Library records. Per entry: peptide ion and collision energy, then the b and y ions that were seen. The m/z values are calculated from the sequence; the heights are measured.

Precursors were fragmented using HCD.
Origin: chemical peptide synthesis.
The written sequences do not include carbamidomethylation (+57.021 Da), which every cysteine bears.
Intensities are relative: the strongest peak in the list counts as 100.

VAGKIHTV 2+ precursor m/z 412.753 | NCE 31
110.071 [11.0] immonium H
118.086 [6.0] y1
171.113 [58.0] b2
219.134 [35.0] y2
228.134 [3.0] b3
299.190 [4.0] y5(2+)
303.690 [4.0] b6(2+)
327.700 [24.0] y6(2+)
354.214 [60.0] b7(2+)
356.193 [78.0] y3
363.219 [77.0] y7(2+)
469.277 [18.0] y4
597.372 [9.0] y5
606.372 [15.0] b6
654.393 [89.0] y6
707.420 [45.0] b7
725.430 [100.0] y7

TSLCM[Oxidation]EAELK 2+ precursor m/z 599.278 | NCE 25
147.113 [22.0] y1
189.087 [37.0] b2
260.197 [33.0] y2
302.171 [5.0] b3
389.239 [10.0] y3
448.696 [29.0] y7(2+)
460.277 [14.0] y4
462.202 [7.0] b4
505.238 [100.0] y8(2+)
548.754 [31.0] y9(2+)
589.319 [9.0] y5
736.355 [35.0] y6
809.317 [4.0] b7
896.385 [81.0] y7
938.359 [6.0] b8
1009.469 [51.0] y8
1096.501 [10.0] y9

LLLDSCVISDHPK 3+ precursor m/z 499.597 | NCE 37
147.113 [9.0] y1
191.116 [1.0] y3(2+)
227.175 [49.0] b2
244.166 [77.0] y2
292.145 [2.0] y5(2+)
340.259 [5.0] b3
381.224 [37.0] y3
455.286 [10.0] b4
478.237 [4.0] y8(2+)
496.251 [12.0] y4
521.753 [2.0] y9(2+)
542.318 [6.0] b5
579.266 [3.0] y10(2+)
583.283 [100.0] y5
635.808 [2.0] y11(2+)
696.367 [93.0] y6
702.349 [3.0] b6
795.436 [37.0] y7
801.417 [1.0] b7
955.467 [11.0] y8
1042.499 [17.0] y9
1157.526 [14.0] y10

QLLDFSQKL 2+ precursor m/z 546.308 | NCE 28
132.102 [69.0] y1
242.150 [40.0] b2
260.197 [46.0] y2
355.234 [14.0] b3
388.255 [11.0] y3
425.737 [7.0] y7(2+)
475.287 [51.0] y4
480.761 [23.0] b8(2+)
622.356 [63.0] y5
737.383 [100.0] y6
850.467 [92.0] y7
960.515 [5.0] b8
963.551 [10.0] y8

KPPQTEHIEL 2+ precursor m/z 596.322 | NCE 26
132.102 [1.0] y1
226.155 [13.0] b2
261.145 [9.0] y2
374.229 [7.0] y3
409.711 [36.0] b7(2+)
451.266 [2.0] b4
466.253 [36.0] b8(2+)
483.748 [3.0] y8(2+)
511.287 [5.0] y4
530.775 [100.0] b9(2+)
532.275 [59.0] y9(2+)
681.357 [5.0] b6
741.378 [2.0] y6
818.416 [37.0] b7
869.436 [1.0] y7
931.500 [24.0] b8
966.489 [32.0] y8
1063.542 [18.0] y9

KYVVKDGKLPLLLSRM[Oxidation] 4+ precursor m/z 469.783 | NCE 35
166.053 [19.0] y1
261.639 [9.0] y4(2+)
292.166 [6.0] b2
322.154 [4.0] y2
376.897 [10.0] b10(3+)
391.234 [11.0] b3
409.186 [81.0] y3
414.592 [5.0] b11(3+)
420.244 [2.0] y11(3+)
423.249 [6.0] y7(2+)
452.287 [2.0] b12(3+)
459.774 [3.0] b8(2+)
479.791 [2.0] y8(2+)
490.302 [12.0] b4
516.316 [15.0] b9(2+)
522.270 [100.0] y4
543.839 [5.0] y9(2+)
564.842 [11.0] b10(2+)
572.350 [10.0] y10(2+)
583.343 [2.0] y15(3+)
621.384 [21.0] b11(2+)
635.354 [39.0] y5
677.926 [6.0] b12(2+)
733.424 [2.0] b6
743.445 [1.0] y13(2+)
748.439 [5.0] y6
790.446 [2.0] b7
845.491 [7.0] y7
1031.625 [4.0] b9

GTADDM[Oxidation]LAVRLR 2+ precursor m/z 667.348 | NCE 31
159.076 [12.0] b2
175.119 [47.0] y1
288.203 [13.3] y2
345.140 [7.2] b4
364.250 [8.4] y6(2+)
437.768 [100.0] y7(2+)
444.304 [7.2] y3
460.167 [4.8] b5
495.282 [77.1] y8(2+)
543.373 [4.8] y4
552.795 [8.4] y9(2+)
588.314 [8.4] y10(2+)
607.203 [1.2] b6
727.494 [8.4] y6
1046.494 [4.8] b10
1159.578 [10.8] b11

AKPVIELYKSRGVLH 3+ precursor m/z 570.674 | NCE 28
156.077 [13.0] y1
200.139 [12.0] b2
269.161 [2.0] y2
536.817 [1.0] y9(2+)
601.338 [3.0] y10(2+)
657.880 [12.0] y11(2+)
668.384 [2.0] y6
707.414 [5.0] y12(2+)
755.941 [100.0] y13(2+)
777.972 [1.0] b14(2+)
796.479 [1.0] y7
959.542 [2.0] y8
1072.626 [1.0] y9

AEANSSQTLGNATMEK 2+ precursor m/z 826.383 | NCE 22
147.113 [15.8] y1
201.087 [15.8] b2
272.124 [10.5] b3
276.155 [15.8] y2
386.167 [21.1] b4
407.196 [15.8] y3
473.199 [15.8] b5
508.244 [26.3] y4
560.231 [10.5] b6
579.281 [15.8] y5
688.290 [21.1] b7
690.825 [21.1] y13(2+)
693.324 [15.8] y6
726.343 [57.9] y14(2+)
750.345 [100.0] y7
789.337 [10.5] b8
863.429 [36.8] y8
902.421 [21.1] b9
959.443 [5.3] b10
964.477 [57.9] y9
1073.486 [5.3] b11
1092.535 [36.8] y10
1144.523 [15.8] b12
1179.567 [52.6] y11
1245.571 [5.3] b13
1266.599 [42.1] y12
1376.611 [5.3] b14
1380.642 [15.8] y13
1451.679 [5.3] y14

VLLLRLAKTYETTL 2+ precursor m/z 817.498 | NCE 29
132.102 [4.0] y1
213.160 [53.0] b2
233.150 [26.0] y2
326.244 [21.0] b3
334.197 [14.0] y3
463.240 [9.0] y4
504.850 [9.0] b9(2+)
586.382 [5.0] b10(2+)
595.429 [24.0] b5
626.303 [9.0] y5
650.903 [34.0] b11(2+)
654.880 [3.0] y11(2+)
701.427 [39.0] b12(2+)
708.513 [20.0] b6
711.422 [14.0] y12(2+)
727.351 [8.0] y6
751.951 [40.0] b13(2+)
767.964 [5.0] y13(2+)
779.550 [100.0] b7
855.446 [18.0] y7
907.645 [60.0] b8
926.483 [6.0] y8
1008.693 [28.0] b9
1039.567 [4.0] y9
1171.756 [26.0] b10
1195.668 [5.0] y10
1300.799 [45.0] b11
1308.752 [6.0] y11
1401.846 [7.0] b12
1421.836 [8.0] y12

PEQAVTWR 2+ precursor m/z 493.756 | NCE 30
175.119 [12.0] y1
227.103 [54.0] b2
281.161 [2.0] y4(2+)
355.161 [23.0] b3
361.198 [7.0] y2
426.198 [10.0] b4
445.230 [4.0] y7(2+)
462.246 [29.0] y3
525.267 [3.0] b5
561.314 [29.0] y4
632.352 [60.0] y5
760.410 [100.0] y6
889.453 [61.0] y7

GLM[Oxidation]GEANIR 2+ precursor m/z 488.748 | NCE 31
171.113 [19.0] b2
175.119 [12.0] y1
288.203 [4.0] y2
318.148 [7.0] b3
402.246 [8.0] y3
403.695 [16.0] y7(2+)
460.237 [2.0] y8(2+)
473.283 [34.0] y4
602.326 [13.0] y5
659.347 [100.0] y6
806.383 [29.0] y7

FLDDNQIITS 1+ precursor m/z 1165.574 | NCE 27
207.098 [2.0] y2
261.160 [7.0] b2
376.187 [8.0] b3
491.214 [13.0] b4
561.324 [3.0] y5
605.257 [28.0] b5
733.315 [100.0] b6
846.399 [83.0] b7
959.483 [20.0] b8
1060.531 [7.0] b9